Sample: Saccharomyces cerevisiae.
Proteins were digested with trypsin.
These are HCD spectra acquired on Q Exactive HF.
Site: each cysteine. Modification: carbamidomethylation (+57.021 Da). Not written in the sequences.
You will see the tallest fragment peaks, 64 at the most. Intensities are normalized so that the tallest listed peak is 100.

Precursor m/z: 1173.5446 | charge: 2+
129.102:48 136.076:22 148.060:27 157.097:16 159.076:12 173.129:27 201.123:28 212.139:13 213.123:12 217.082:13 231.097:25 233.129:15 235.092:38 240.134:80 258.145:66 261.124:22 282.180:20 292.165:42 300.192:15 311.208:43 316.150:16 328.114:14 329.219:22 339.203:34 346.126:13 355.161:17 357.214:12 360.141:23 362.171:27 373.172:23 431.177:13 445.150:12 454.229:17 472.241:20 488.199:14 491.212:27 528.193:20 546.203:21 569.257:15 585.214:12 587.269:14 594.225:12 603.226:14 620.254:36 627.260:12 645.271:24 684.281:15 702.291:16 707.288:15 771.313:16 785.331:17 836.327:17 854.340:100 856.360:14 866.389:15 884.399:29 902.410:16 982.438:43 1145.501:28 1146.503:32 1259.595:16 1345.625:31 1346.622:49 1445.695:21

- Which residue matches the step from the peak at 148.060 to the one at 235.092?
  A residue mass of 87.032, that of serine (S), matches the observed gap of 87.032.

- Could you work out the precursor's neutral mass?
  2345.075 Da, obtained as 2 × (m/z − 1.00728).

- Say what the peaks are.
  {"y1": 148.060, "y2": 235.092, "y5": 594.225, "y7": 854.340, "y8": 982.438, "y9": 1145.501, "y11": 1345.625, "b2": 157.097, "b3": 258.145, "b4": 357.214, "b5": 472.241, "b6": 587.269, "b7": 702.291, "b9": 902.410, "y2-H2O": 217.082, "y3-H2O": 346.126, "y7-H2O": 836.327, "b3-H2O": 240.134, "b4-H2O": 339.203, "b5-H2O": 454.229, "b6-H2O": 569.257, "b7-H2O": 684.281, "b8-H2O": 771.313, "b9-H2O": 884.399, "a2": 129.102, "a4": 329.219, "int(GT)": 159.076, "int(TV-CO)": 173.129, "int(TV)": 201.123, "int(TE)": 231.097, "int(PY-CO)": 233.129, "int(PY)": 261.124, "int(SLV-H2O)": 282.180, "int(YK)": 292.165, "int(SLV)": 300.192, "int(TVD)": 316.150, "int(TEE)": 360.141, "int(PYT)": 362.171, "int(GTVD)": 373.172, "int(TVDD)": 431.177, "int(PYTE)": 491.212, "int(PYTEE)": 620.254, "int(PYTEES)": 707.288, "Imm-Y": 136.076, "y9 isotope": 1146.503, "y11 isotope": 1346.622}

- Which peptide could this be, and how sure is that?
  VGTVDDDSLVSIYKPYTEESE, confident, 99%

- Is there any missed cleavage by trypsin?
  None.

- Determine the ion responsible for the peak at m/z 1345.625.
  The peak at m/z 1345.625 is assigned to y11, which represents the last 11 residues (SIYKPYTEESE), charge 1+.

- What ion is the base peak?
  Peak m/z 854.340 -> y7: the last 7 residues (PYTEESE), charge 1+.

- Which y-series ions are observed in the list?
  y1, y2, y5, y7, y8, y9 and y11.